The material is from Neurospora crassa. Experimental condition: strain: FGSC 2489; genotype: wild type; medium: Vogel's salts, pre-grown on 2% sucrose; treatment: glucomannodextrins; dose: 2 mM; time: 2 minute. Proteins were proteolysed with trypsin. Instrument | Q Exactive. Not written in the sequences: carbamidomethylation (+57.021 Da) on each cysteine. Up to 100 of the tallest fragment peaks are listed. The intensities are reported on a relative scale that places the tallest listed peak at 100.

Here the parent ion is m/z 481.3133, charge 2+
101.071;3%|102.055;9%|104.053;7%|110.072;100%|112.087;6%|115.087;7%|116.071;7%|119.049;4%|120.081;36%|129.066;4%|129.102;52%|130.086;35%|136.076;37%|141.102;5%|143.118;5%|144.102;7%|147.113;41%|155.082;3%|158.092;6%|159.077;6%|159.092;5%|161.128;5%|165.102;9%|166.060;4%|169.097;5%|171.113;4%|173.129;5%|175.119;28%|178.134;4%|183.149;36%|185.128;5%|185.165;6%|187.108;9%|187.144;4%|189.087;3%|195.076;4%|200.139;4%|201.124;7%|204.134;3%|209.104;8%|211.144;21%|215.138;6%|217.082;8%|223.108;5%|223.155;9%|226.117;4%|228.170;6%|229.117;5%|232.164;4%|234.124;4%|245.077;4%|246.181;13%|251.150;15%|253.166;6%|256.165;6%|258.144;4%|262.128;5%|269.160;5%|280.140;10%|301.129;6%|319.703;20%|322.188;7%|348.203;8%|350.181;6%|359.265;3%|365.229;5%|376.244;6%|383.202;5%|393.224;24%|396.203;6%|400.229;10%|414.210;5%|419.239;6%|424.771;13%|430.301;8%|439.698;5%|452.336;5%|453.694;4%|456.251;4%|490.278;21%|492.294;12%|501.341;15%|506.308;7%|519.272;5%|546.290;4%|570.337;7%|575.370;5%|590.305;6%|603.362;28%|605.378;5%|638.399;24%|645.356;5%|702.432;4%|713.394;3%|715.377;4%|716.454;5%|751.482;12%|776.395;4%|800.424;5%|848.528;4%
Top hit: LPLHAAIVK (very strong, 99%)
Chemical formula: C46H80N12O10
Mass error: +0.0 ppm
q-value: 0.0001
Species: Neurospora crassa
Order taken from the database: none
Explained peaks:
147.113: y1
246.181: y2
359.265: y3
430.301: y4
501.341: y5
638.399: y6
319.703: y6 2+
751.482: y7
376.244: y7 2+
848.528: y8
424.771: y8 2+
211.144: b2
603.362: b6
129.102: y1-H2O
130.086: y1-NH3
228.170: y2-H2O
183.149: a2
575.370: a6
256.165: int AAI
280.140: int HAA
322.188: int LHA
348.203: int PLH
393.224: int LHAA
419.239: int PLHA
490.278: int PLHAA
110.072: Imm-H